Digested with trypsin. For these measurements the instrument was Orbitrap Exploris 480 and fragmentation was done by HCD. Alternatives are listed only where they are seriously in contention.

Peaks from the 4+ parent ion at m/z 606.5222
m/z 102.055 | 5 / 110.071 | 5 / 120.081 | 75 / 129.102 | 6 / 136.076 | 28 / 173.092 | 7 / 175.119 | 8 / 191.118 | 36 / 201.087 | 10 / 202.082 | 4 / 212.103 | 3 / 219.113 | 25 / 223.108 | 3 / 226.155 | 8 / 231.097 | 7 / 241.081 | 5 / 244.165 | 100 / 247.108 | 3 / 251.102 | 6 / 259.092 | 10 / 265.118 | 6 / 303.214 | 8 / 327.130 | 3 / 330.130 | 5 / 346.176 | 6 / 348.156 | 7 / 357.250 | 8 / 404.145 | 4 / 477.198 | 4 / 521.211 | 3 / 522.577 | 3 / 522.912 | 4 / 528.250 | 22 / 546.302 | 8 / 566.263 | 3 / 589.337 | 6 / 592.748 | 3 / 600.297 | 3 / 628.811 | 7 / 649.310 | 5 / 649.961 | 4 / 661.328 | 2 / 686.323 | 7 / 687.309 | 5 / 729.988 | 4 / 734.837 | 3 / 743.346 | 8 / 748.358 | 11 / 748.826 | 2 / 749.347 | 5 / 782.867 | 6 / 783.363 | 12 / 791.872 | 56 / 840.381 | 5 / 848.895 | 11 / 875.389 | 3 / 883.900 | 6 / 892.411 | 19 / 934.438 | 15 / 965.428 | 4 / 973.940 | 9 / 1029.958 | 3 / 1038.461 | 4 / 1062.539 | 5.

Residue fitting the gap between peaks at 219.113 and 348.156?
The step is 129.043; glutamate (E) has residue mass 129.043 and matches it.

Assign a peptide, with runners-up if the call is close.
FAEEYSNPNDGHKWSDNEKR (confident, 99%)

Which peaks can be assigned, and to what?
175.12 = y1, 303.21 = y2, 546.30 = y4, 661.33 = y5, 748.36 = y6, 934.44 = y7, 1062.54 = y8, 600.30 = y9²⁺, 628.81 = y10²⁺, 686.32 = y11²⁺, 743.35 = y12²⁺, 791.87 = y13²⁺, 528.25 = y13³⁺, 848.90 = y14²⁺, 566.26 = y14³⁺, 892.41 = y15²⁺, 973.94 = y16²⁺, 1038.46 = y17²⁺, 219.11 = b2, 348.16 = b3, 477.20 = b4, 734.84 = y12-NH3²⁺, 782.87 = y13-H2O²⁺, 783.36 = y13-NH3²⁺, 840.38 = y14-NH3²⁺, 883.90 = y15-NH3²⁺, 965.43 = y16-NH3²⁺, 1029.96 = y17-NH3²⁺, 191.12 = a2, 173.09 = internal AE-CO, 201.09 = internal AE, 202.08 = internal SN, 212.10 = internal NP, 223.11 = internal YS-CO, 231.10 = internal EE-CO, 241.08 = internal EE-H2O, 251.10 = internal YS, 259.09 = internal EE, 327.13 = internal PND, 330.13 = internal AEE, 521.21 = internal PNDGH, 649.31 = internal PNDGHK, 102.06 = imm E, 110.07 = imm H, 120.08 = imm F, 136.08 = imm Y

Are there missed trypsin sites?
2: after K13 and K19.

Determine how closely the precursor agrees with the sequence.
That is an error of +0.9 ppm, since the calculated m/z is 606.5216.

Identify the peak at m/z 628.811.
Ion: y10²⁺. m/z: 628.811. Corresponds to the last 10 residues (GHKWSDNEKR), charge 2+.